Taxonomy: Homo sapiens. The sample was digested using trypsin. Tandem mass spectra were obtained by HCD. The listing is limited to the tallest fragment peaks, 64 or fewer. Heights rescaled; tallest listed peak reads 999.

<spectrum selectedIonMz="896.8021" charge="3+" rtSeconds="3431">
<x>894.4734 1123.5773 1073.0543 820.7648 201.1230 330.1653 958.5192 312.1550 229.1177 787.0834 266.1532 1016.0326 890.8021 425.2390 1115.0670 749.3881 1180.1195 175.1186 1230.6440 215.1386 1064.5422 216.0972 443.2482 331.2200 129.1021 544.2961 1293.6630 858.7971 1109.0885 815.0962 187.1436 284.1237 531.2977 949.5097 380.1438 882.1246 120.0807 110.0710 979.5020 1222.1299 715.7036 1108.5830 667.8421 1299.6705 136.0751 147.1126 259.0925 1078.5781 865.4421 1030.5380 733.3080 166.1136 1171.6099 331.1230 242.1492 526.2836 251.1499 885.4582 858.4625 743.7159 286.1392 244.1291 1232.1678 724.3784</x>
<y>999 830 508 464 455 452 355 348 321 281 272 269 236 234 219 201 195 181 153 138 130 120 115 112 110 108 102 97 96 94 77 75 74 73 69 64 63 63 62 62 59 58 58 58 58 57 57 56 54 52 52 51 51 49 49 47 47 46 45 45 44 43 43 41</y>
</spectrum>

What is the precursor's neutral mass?
2687.384 Da, the result of (m/z minus 1.00728) times 3.

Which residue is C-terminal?
Arginine, i.e. R.

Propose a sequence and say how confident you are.
DITLTNDKPATAIGVIGNFTDAERR - 99%

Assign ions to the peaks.
  175.1186 y1
  331.2200 y2
  166.1136 y2²⁺
  531.2977 y4
  266.1532 y4²⁺
  667.8421 y12²⁺
  724.3784 y13²⁺
  894.4734 y17²⁺
  958.5192 y18²⁺
  1016.0326 y19²⁺
  1073.0543 y20²⁺
  1123.5773 y21²⁺
  1180.1195 y22²⁺
  787.0834 y22³⁺
  1230.6440 y23²⁺
  820.7648 y23³⁺
  858.4625 y24³⁺
  229.1177 b2
  330.1653 b3
  443.2482 b4
  544.2961 b5
  1115.0670 b22²⁺
  885.4582 y17-H2O²⁺
  949.5097 y18-H2O²⁺
  1064.5422 y20-NH3²⁺
  1171.6099 y22-NH3²⁺
  1222.1299 y23-NH3²⁺
  312.1550 b3-H2O
  425.2390 b4-H2O
  526.2836 b5-H2O
  201.1230 a2
  890.8021 p-H2O³⁺
  187.1436 internal IT-CO
  215.1386 internal IT
  216.0972 internal TN
  242.1492 internal AIG
  244.1291 internal DK
  331.1230 internal TND
  120.0807 immonium F
  858.7971 y24³⁺ isotope